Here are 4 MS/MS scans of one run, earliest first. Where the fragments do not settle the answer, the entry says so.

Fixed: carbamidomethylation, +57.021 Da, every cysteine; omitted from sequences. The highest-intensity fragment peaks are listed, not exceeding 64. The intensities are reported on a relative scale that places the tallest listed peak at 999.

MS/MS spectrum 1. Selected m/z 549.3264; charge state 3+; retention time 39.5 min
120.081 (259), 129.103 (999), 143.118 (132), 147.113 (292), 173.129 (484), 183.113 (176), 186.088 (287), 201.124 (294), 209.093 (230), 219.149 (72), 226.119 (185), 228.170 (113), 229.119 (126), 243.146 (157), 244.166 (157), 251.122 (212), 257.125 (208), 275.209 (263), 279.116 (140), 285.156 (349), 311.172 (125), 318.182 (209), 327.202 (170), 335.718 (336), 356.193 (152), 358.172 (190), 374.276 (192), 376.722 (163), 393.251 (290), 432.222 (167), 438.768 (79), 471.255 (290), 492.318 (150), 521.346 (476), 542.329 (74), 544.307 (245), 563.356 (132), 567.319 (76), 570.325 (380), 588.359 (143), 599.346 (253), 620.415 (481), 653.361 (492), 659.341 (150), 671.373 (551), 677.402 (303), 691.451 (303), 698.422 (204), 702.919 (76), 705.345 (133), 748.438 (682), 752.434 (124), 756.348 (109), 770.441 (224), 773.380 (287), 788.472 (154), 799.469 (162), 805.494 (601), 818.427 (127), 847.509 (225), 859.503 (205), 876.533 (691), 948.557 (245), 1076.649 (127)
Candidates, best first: unknown

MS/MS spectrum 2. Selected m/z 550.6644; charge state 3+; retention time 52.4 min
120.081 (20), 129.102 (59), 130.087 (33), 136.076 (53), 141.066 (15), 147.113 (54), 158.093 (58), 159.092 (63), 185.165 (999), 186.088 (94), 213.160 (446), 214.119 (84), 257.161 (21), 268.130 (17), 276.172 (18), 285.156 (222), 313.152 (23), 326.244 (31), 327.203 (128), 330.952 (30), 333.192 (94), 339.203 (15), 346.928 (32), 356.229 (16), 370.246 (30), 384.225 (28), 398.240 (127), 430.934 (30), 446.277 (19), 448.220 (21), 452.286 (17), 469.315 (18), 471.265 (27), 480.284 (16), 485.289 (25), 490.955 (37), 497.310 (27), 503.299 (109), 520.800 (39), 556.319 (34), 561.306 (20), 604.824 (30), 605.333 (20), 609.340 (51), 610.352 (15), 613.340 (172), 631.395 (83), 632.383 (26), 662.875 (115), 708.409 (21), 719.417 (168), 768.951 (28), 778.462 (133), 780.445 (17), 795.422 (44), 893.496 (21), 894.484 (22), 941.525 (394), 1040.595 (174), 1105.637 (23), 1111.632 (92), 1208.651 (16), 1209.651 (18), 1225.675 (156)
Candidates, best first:
1. LVLVNAVYFKGLWK	99%
Taxon: Homo sapiens
Fragment annotation: Imm-F 120.081, y1-H2O 129.102, y1-NH3 130.087, Imm-Y 136.076, y1 147.113, internal-NA-CO 158.093, Imm-W 159.092, a2 185.165, internal-NA 186.088, b2 213.160, internal-VN 214.119, internal-FK 276.172, internal-VNA 285.156, b3 326.244, internal-LVN 327.203, y2 333.192, internal-VNAV 384.225, internal-LVNA 398.240, y3 446.277, internal-NAVY 448.220, y7(2+) 471.265, y4-H2O 485.289, y4 503.299, y8(2+) 520.800, y9(2+) 556.319, y10-NH3(2+) 604.824, y10(2+) 613.340, y5 631.395, y11(2+) 662.875, y12(2+) 719.417, y13(2+) 768.951, y6 778.462, y7 941.525, y8 1040.595, y9 1111.632, y10-NH3 1208.651, y10-NH3+i 1209.651, y10 1225.675

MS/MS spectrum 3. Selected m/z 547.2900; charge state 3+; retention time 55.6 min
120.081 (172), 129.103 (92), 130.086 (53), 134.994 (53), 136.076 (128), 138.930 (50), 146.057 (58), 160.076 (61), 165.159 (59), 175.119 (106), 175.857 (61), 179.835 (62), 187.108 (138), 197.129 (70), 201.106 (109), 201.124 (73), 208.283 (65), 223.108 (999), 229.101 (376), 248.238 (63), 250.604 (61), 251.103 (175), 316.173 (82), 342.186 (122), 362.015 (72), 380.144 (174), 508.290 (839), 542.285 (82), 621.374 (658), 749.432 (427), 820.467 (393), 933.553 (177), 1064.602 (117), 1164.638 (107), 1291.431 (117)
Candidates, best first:
1. SYQ[+0.9840]VPMLAQLSVFR	99%
Taxon: Homo sapiens
Fragment annotation: Imm-F 120.081, Imm-Y 136.076, y1 175.119, internal-SV 187.108, internal-VP 197.129, internal-PM-CO 201.106, internal-LS 201.124, a2 223.108, internal-PM 229.101, b2 251.103, internal-PML 342.186, b3 380.144, y4 508.290, y5 621.374, y6 749.432, y7 820.467, y8 933.553, y9 1064.602

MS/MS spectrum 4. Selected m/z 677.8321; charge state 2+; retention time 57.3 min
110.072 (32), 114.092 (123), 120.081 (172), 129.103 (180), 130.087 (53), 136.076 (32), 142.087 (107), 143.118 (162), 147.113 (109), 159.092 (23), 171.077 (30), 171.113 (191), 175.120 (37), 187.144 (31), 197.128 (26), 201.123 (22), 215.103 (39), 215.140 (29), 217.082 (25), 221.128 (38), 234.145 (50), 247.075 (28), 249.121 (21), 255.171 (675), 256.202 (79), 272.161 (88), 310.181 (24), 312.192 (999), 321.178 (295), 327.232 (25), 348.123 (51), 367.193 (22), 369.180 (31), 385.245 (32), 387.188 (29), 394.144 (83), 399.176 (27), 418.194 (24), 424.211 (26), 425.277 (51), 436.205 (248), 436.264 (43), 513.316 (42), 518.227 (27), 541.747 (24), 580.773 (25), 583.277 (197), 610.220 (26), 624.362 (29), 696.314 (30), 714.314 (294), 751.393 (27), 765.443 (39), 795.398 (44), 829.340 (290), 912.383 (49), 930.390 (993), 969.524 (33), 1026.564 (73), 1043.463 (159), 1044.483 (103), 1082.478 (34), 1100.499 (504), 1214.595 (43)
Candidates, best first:
1. [+42.0106]-VLGITDMFDSSK	99%
Taxon: Homo sapiens
Fragment annotation: a1 114.092, Imm-F 120.081, y1-H2O 129.103, y1-NH3 130.087, b1 142.087, internal-LG-CO 143.118, y1 147.113, internal-LG 171.113, internal-IT-CO 187.144, internal-IT-H2O 197.128, internal-IT 215.140, internal-TD 217.082, y2 234.145, internal-DM 247.075, b2 255.171, internal-GIT 272.161, b3 312.192, y3 321.178, internal-TDM 348.123, internal-LGIT 385.245, internal-GITD 387.188, internal-DMF 394.144, y4-H2O 418.194, b4 425.277, y4 436.205, y10-H2O(2+) 541.747, y5 583.277, y6 714.314, y7 829.340, y8-H2O 912.383, y8 930.390, y10-H2O 1082.478, y10 1100.499

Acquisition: This sample is of Homo sapiens origin. Protease used: trypsin. Fragmentation was done with HCD.